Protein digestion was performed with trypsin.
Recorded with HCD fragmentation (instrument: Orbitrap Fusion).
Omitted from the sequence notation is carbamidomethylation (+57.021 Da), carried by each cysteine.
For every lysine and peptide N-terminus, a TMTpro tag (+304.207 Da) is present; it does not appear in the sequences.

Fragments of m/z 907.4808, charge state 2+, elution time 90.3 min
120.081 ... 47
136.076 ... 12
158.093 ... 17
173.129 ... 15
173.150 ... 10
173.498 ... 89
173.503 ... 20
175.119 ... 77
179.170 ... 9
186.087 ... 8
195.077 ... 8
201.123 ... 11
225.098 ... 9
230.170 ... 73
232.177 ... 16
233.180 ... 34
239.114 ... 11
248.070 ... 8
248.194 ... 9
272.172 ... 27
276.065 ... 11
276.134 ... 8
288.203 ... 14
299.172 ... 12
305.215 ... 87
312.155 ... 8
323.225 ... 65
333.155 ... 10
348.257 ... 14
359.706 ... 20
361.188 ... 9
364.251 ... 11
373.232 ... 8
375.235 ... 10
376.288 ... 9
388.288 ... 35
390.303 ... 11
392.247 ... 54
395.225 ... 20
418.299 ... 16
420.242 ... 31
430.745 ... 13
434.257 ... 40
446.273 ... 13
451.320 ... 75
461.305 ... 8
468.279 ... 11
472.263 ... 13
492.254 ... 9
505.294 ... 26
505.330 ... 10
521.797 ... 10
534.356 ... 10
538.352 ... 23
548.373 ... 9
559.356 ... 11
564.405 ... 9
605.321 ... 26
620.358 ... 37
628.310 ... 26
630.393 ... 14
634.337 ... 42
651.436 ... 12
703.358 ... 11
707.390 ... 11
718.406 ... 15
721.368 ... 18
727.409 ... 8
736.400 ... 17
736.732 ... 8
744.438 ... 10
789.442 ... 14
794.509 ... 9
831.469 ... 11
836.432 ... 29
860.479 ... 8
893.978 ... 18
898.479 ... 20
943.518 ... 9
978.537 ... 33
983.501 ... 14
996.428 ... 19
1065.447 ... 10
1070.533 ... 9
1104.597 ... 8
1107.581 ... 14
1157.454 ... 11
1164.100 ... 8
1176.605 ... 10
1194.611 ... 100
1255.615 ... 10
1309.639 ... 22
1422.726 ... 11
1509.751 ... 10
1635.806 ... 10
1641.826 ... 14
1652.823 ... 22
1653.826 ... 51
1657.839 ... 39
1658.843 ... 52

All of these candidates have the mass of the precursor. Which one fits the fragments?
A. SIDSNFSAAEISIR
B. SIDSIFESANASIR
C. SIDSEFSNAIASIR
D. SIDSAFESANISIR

C: SIDSEFSNAIASIR.

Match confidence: high
Annotation: y11 at 1194.611; intact tag at 305.215; y1 at 175.119; b1 at 392.247; imm F at 120.081; b3 at 620.358; y9 at 978.537; b5 at 836.432; y12 at 1309.639; prec-H2O 2+ at 898.479; y1-NH3 at 158.093; y10 at 1107.581; y2 at 288.203; y6 at 630.393; b6 at 983.501; y4 at 446.273; internal-NAI at 299.172; y13 at 1422.726; y5 at 559.356; y13-NH3 2+ at 703.358; a1 at 364.251; b4 at 707.390; y8 at 831.469; y3 at 375.235; y11-H2O at 1176.605; b2 at 505.330; b9 at 1255.615; y7 at 744.438; b12-NH3 at 1509.751; b7 at 1070.533; y7-NH3 at 727.409